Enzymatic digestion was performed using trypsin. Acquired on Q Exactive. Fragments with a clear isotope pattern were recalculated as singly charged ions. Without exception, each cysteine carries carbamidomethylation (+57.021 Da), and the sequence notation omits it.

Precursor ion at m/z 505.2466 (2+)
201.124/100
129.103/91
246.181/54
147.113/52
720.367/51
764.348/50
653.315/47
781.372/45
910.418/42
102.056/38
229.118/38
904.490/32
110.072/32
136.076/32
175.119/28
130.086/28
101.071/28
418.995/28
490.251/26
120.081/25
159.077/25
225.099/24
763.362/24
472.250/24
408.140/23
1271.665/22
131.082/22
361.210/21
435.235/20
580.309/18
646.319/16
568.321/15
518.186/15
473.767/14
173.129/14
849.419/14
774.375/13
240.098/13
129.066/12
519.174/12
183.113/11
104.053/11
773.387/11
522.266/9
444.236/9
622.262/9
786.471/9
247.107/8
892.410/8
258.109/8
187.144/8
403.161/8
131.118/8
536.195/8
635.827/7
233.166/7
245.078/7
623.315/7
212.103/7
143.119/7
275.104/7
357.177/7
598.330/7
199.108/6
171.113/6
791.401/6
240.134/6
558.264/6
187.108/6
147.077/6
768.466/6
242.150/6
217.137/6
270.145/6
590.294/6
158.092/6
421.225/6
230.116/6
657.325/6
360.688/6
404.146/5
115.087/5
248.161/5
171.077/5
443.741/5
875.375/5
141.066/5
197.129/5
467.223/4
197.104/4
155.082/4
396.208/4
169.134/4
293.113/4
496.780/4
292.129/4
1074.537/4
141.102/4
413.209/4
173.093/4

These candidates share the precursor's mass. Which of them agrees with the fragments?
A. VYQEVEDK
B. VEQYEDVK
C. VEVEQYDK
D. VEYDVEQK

(B)
How many b and y ions does each candidate match? 3 for A, 9 for B, 4 for C and 4 for D.

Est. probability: 99%
Explained peaks: 147.113 y(1); 246.181 y(2); 361.210 y(3); 490.251 y(4); 653.315 y(5); 781.372 y(6); 910.418 y(7); 229.118 b(2); 357.177 b(3); 129.103 y(1)-H2O; 130.086 y(1)-NH3; 763.362 y(6)-H2O; 764.348 y(6)-NH3; 892.410 y(7)-H2O; 201.124 a(2); 408.140 int(YED); 101.071 Imm-Q; 102.056 Imm-E; 136.076 Imm-Y